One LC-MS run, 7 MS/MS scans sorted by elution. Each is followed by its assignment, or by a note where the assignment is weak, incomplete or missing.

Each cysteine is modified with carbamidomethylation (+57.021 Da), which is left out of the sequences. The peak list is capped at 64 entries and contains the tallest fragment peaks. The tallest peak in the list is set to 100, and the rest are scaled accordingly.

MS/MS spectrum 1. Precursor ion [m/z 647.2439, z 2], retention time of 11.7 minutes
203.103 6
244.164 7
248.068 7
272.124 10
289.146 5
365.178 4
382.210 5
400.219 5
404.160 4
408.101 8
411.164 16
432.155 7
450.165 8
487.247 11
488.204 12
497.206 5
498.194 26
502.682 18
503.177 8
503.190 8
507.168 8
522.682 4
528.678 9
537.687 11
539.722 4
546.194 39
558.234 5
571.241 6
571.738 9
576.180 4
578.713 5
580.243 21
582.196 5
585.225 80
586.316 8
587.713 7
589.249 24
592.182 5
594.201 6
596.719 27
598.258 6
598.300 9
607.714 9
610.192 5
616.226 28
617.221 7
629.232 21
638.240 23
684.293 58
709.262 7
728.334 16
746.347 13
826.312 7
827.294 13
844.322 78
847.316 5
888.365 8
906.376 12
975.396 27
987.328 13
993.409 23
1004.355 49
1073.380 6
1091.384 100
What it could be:
1. TTSCCVSSS(ph)PK | 95%
PTMs: phosphorylation on S9
Calculated monoisotopic mass: 1292.4778 Da
Backbone bonds with an ion: 9 of 10
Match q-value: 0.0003
Residues whose order the peaks leave open: P10-K11
Ions assigned:
mz,ion
244.16,y2
411.16,y3
498.19,y4
585.23,y5
684.29,y6
844.32,y7
1004.36,y8
502.68,y8++
1091.38,y9
546.19,y9++
596.72,y10++
203.10,b2
450.17,b4
610.19,b5
709.26,b6
400.22,y4-H3PO4
487.25,y5-H3PO4
586.32,y6-H3PO4
746.35,y7-H3PO4
826.31,y7-H2O
827.29,y7-NH3
906.38,y8-H3PO4
987.33,y8-NH3
993.41,y9-H3PO4
1073.38,y9-H2O
497.21,y9-H3PO4++
537.69,y9-NH3++
587.71,y10-H2O++
272.12,b3-H2O
432.16,b4-H2O
592.18,b5-H2O
582.20,a5
598.26,precursor-H3PO4++
638.24,precursor-H2O++
248.07,internal SC
408.10,internal SCC
507.17,internal SCCV

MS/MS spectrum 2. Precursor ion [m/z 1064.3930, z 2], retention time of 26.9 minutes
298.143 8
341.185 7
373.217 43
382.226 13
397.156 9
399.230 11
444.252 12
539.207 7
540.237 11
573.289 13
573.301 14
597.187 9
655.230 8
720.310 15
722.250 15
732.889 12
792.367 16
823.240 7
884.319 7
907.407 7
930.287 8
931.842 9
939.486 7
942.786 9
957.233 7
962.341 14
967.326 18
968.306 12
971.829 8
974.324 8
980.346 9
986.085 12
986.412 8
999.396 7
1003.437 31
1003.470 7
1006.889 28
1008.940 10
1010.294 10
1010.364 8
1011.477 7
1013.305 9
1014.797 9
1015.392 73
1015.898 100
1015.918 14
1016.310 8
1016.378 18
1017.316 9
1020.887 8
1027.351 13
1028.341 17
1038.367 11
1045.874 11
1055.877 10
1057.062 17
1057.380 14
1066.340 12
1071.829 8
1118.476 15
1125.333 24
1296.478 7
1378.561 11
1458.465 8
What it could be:
1. PAEDGS(ph)DEEDPDSMEAPTR | 90%
PTMs: phosphorylation on S6
Calculated monoisotopic mass: 2126.7624 Da
Backbone bonds with an ion: 7 of 18
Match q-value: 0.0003
Residues whose order the peaks leave open: P1-A2, D4-E9, P11-M14, P17-R19
Ions assigned:
mz,ion
373.22,y3
444.25,y4
573.30,y5
1003.44,y9
1118.48,y10
980.35,y17++
298.14,b3
1010.29,b9
1125.33,b10
986.41,y9-NH3
971.83,y17-NH3++
539.21,b6-H3PO4
1027.35,b10-H3PO4
1015.39,precursor-H3PO4++
1055.88,precursor-NH3++
1015.90,precursor-H3PO4++ isotope

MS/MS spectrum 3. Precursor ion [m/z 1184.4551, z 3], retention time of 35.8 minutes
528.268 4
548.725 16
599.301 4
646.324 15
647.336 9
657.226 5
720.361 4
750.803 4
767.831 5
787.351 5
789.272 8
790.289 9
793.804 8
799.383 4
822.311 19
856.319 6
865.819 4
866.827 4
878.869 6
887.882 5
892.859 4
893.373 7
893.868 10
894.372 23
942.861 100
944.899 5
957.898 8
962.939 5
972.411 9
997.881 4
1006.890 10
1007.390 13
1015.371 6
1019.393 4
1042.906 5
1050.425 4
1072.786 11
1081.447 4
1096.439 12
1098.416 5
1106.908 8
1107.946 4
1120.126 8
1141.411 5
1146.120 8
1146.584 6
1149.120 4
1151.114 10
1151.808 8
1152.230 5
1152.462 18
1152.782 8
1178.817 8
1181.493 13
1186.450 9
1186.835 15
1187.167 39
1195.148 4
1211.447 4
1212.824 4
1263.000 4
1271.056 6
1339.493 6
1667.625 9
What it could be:
1. LEEGVAS(ph)DEEAEEAQPGSGPS(ph)PEPEGS(ph)PPAHPQ | 80%
Ions assigned:
mz,ion
646.32,y6
1096.44,y10
548.73,y10++
793.80,y14++
822.31,y15++
865.82,y16++
942.86,y18++
1006.89,y19++
528.27,b5
599.30,b6
1339.49,b12
1667.63,b15
893.87,y18-H3PO4++
957.90,y19-H3PO4++
997.88,y19-H2O++
1098.42,y21-NH3++
1151.81,precursor-H3PO4+++
1007.39,y19++ isotope

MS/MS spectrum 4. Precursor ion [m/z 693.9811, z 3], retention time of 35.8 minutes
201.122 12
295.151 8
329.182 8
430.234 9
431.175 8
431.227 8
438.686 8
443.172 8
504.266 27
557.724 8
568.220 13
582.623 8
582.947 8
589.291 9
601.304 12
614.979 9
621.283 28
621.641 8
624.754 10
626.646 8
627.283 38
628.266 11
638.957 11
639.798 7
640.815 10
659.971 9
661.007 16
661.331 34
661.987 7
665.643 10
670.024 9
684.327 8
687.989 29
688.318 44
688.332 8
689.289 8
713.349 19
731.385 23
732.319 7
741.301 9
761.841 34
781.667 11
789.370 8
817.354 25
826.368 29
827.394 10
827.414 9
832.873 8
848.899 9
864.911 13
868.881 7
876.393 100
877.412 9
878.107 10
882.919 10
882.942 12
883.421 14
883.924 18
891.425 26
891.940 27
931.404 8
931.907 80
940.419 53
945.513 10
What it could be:
1. SLQTQGSS(ph)HETLNIVEEK | 50%
2. SLQTQGSSHET(ph)LNIVEEK | 20%
3. SLQTQGS(ph)SHETLNIVEEK | 20%
The fragments leave the site open.
Ions assigned for the leading candidate:
mz,ion
504.27,y4
731.39,y6
945.51,y8
761.84,y13++
876.39,y15++
940.42,y16++
627.28,y16+++
201.12,b2
329.18,b3
430.23,b4
568.22,b10++
732.32,b13++
817.35,y14-NH3++
827.41,y15-H3PO4++
891.43,y16-H3PO4++
931.40,y16-H2O++
931.91,y16-NH3++
684.33,b7-H2O
661.33,precursor-H3PO4+++
687.99,precursor-H2O+++
688.32,precursor-NH3+++

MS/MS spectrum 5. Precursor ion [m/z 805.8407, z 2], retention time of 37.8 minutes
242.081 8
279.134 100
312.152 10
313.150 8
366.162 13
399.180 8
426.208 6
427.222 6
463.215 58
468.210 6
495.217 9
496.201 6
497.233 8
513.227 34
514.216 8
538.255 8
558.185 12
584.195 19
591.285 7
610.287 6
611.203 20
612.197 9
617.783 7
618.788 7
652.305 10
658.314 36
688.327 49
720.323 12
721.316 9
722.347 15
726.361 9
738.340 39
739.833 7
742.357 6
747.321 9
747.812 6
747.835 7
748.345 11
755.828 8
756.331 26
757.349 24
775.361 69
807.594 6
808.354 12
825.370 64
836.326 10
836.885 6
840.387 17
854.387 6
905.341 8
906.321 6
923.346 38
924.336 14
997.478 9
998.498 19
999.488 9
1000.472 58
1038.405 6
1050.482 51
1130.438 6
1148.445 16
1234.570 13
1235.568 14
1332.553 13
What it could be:
1. DTLS(ph)NPQSPQPSPY | 75%
2. DT(ph)LSNPQSPQPSPY | 20%
The fragments leave the site open.
Ions assigned for the leading candidate:
mz,ion
279.13,y2
366.16,y3
463.22,y4
591.29,y5
688.33,y6
775.36,y7
1000.47,y9
611.20,b5
836.33,b7
923.35,b8
1148.45,b10
1332.55,b12
757.35,y7-H2O
312.15,b3-H2O
399.18,b4-H3PO4
513.23,b5-H3PO4
610.29,b6-H3PO4
738.34,b7-H3PO4
825.37,b8-H3PO4
905.34,b8-H2O
906.32,b8-NH3
1050.48,b10-H3PO4
1130.44,b10-H2O
1234.57,b12-H3PO4
313.15,internal PQS
1235.57,b12-H3PO4 isotope

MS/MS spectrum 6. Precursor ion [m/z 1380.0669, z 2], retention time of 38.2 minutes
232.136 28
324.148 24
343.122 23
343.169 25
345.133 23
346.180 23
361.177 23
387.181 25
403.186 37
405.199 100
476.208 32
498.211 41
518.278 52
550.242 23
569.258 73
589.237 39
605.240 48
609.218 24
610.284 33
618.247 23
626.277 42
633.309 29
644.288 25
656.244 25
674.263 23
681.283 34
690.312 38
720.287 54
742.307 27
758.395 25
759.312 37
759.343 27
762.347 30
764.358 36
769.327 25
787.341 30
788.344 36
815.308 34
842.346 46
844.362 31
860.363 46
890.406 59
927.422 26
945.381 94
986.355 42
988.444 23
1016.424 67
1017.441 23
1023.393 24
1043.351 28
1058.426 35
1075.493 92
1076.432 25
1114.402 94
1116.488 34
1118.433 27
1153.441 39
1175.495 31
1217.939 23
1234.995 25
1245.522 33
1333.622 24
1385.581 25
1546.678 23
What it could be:
1. STTAEDS(ph)LGGDVVDEQGQQEDLEEK | 60%
2. S(ph)TTAEDSLGGDVVDEQGQQEDLEEK | 35%
The fragments leave the site open.
Ions assigned for the leading candidate:
mz,ion
405.20,y3
518.28,y4
633.31,y5
762.35,y6
890.41,y7
1075.49,y9
1546.68,y13
361.18,b4
605.24,b6
1114.40,b11
387.18,y3-H2O
674.26,b7-H3PO4
787.34,b8-H3PO4
844.36,b9-H3PO4
1016.42,b11-H3PO4

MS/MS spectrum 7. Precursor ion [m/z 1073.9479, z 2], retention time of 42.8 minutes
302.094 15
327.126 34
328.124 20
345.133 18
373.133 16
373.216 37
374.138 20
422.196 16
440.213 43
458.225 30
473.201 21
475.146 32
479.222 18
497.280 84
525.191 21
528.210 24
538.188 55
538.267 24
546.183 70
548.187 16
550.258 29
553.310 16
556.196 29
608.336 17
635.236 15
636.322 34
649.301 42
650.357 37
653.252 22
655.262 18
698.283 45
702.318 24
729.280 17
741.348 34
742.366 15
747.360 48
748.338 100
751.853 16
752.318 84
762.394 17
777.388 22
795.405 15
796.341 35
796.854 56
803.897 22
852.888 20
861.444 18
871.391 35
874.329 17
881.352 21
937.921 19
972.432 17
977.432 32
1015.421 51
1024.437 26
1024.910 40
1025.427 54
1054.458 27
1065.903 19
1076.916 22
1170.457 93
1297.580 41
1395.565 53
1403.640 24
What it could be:
1. SSS(ph)TLPVPQPSS(ph)APPT(ph)PTR | 25%
2. SSS(ph)TLPVPQPS(ph)SAPPT(ph)PTR | 20%
3. SS(ph)STLPVPQPSS(ph)APPT(ph)PTR | 15%
4. SSST(ph)LPVPQPSS(ph)APPT(ph)PTR | 10%
The fragments leave the site open.
Ions assigned for the leading candidate:
mz,ion
373.22,y3
748.34,y6
1170.46,y10
1395.57,y12
698.28,y12++
796.34,y14++
852.89,y15++
556.20,b5
653.25,b6
752.32,b7
977.43,b9
553.31,y5-H3PO4
650.36,y6-H3PO4
1297.58,y12-H3PO4
649.30,y12-H3PO4++
747.36,y14-H3PO4++
803.90,y15-H3PO4++
937.92,y17-H3PO4++
458.23,b5-H3PO4
538.19,b5-H2O
635.24,b6-H2O

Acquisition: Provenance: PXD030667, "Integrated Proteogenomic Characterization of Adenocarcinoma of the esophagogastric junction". Biological source: Homo sapiens. Proteolytic enzyme: trypsin. Instrument = autoflex.